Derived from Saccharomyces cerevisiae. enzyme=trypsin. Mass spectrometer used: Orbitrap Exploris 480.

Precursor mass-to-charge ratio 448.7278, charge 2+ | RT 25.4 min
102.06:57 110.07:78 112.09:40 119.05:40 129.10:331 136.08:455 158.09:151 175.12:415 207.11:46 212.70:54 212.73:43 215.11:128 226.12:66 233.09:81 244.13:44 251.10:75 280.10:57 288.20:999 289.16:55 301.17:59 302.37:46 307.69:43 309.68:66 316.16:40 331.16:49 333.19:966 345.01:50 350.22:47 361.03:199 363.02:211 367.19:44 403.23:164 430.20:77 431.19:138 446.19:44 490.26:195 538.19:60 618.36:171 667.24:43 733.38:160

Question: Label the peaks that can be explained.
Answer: immonium R-NH3 (112.09), immonium Y (136.08), y(1)-NH3 (158.09), y(1) (175.12), DK internal (244.13), a(2) (251.10), y(2) (288.20), y(5)-NH3(2+) (301.17), y(5)(2+) (309.68), DKS internal (331.16), y(6)(2+) (367.19), y(3) (403.23), DKSD internal (446.19), y(4) (490.26), y(5) (618.36), y(6) (733.38)

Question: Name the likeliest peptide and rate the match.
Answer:
  YDKSDIR (confidence 0.99)

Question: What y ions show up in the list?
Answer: y1, y2, y3, y4, y5 and y6.

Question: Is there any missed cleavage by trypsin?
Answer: Missed sites: 1, after K3.

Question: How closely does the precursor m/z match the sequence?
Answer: Error +1.2 ppm vs. calculated m/z 448.7272.